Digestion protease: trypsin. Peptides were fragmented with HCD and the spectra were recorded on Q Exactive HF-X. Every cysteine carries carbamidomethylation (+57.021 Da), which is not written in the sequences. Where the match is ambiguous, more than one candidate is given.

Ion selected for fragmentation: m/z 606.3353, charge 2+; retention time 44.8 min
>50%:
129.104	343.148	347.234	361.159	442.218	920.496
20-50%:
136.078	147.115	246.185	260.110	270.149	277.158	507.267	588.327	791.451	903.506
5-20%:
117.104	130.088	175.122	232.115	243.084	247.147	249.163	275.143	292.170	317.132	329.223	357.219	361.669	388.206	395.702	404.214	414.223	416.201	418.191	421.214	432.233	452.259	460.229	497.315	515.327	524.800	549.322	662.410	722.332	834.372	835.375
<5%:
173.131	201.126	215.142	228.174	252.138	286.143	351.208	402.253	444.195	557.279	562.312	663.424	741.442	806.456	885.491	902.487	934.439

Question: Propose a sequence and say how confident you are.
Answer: YKEELFNLR
Confidence: 99%
Also possible: none

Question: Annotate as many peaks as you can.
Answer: Y immonium (136.078); y1 (175.122); b2-NH3 (275.143); b2 (292.170); y3 (402.253); b3 (421.214); y8(2+) (524.800); y4 (549.322); y5 (662.410); y6 (791.451); y7-H2O (902.487); y7 (920.496)